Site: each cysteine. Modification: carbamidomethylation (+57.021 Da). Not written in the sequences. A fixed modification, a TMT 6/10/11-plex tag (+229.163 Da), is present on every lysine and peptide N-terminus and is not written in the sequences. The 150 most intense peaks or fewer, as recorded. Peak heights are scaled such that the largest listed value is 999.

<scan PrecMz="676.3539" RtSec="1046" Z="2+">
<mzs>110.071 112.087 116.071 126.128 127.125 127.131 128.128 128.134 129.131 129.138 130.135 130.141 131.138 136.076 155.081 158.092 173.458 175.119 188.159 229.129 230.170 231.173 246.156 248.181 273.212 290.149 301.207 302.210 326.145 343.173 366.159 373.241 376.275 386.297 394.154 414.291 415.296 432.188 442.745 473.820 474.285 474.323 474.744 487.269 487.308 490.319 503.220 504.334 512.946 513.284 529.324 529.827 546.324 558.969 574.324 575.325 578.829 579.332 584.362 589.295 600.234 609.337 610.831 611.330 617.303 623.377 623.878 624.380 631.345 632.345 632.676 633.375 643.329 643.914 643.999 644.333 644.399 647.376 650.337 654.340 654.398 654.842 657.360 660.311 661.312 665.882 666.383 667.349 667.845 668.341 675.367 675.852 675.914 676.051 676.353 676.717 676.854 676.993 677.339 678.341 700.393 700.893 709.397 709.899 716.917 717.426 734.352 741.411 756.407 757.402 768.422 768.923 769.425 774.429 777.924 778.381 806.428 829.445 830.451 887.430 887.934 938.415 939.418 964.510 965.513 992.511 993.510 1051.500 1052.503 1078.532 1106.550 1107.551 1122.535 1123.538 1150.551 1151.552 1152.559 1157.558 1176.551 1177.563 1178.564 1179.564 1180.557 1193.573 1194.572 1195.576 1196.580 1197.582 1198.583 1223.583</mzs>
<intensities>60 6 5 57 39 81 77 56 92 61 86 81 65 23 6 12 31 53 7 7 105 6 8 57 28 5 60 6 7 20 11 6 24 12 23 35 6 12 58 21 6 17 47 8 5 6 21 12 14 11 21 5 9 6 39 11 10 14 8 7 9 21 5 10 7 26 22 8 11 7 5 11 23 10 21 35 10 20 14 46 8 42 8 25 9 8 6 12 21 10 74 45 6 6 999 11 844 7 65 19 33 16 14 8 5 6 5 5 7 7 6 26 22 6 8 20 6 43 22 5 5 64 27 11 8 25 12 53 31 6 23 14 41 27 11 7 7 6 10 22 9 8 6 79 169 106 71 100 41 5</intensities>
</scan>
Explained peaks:
676.353 parent^2
676.854 parent^2 isotope
230.170 whole tag
129.131 tag reporter
130.135 tag reporter
130.141 tag reporter
127.131 tag reporter
128.128 tag reporter
131.138 tag reporter
938.415 y8
129.138 tag reporter
301.207 b1
126.128 tag reporter
128.134 tag reporter
1051.500 y9
175.119 y1
829.445 b6
127.125 tag reporter
574.324 b3
414.291 b2
1052.503 y9 isotope
273.212 a1
939.418 y8 isotope
660.311 y6-17
992.511 b7
1106.550 b8
136.076 Imm-Y
830.451 b6 isotope
667.845 parent-17^2
778.381 y7
343.173 y3-17
1107.551 b8 isotope
667.349 parent-18^2
993.510 b7 isotope
386.297 a2
158.092 y1-17
432.188 internal-PGYN
575.325 b3 isotope
964.510 a7
668.341 parent-17^2 isotope
546.324 a3
661.312 y6-17 isotope
657.360 b4-18
246.156 y2
965.513 a7 isotope
229.129 y2-17
302.210 b1 isotope
415.296 b2 isotope
231.173 whole tag isotope
112.087 Imm-R-17
Possible sequences:
1. ALCTPGYNAR (near certain)
Formula: C55[13C]4H95N16[15N]O17S; Bonds covered: 7 of 9; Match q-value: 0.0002; Measured neutral mass: 1350.693 Da; Stretches of unproven order: T4-G6

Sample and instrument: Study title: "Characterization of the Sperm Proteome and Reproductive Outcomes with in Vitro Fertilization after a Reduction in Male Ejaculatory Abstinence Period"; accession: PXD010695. Sample species: Homo sapiens. Experimental condition: material: sperm from semen; clinical group: normal. Enzyme: trypsin. MS instrument: Orbitrap Fusion | fragmentation: HCD.